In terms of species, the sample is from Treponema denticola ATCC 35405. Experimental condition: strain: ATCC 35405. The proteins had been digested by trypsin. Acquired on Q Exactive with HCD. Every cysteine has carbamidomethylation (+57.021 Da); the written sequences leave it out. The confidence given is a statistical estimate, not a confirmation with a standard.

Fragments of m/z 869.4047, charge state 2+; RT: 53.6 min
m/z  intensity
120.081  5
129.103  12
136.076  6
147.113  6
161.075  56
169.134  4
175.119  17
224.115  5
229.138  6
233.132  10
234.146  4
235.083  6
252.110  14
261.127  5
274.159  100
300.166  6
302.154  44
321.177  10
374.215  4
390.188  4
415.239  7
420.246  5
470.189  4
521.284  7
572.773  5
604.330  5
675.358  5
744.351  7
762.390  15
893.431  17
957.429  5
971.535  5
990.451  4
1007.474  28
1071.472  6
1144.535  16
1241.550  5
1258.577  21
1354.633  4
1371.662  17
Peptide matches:
#1 (ac)-M(ox)IINHNM(ox)SAMFAQR - 50%
#2 (ac)-M(ox)IINHNMSAM(ox)FAQR - 40%
The doubt is over which residue is modified.
Observed mass: 1736.795 Da
Annotation, assuming the first: 120.081 Imm-F, 175.119 y1, 374.215 y3, 521.284 y4, 893.431 y8-64, 957.429 y8, 1007.474 y9-64, 1071.472 y9, 1144.535 y10-64, 1258.577 y11-64, 1371.662 y12-64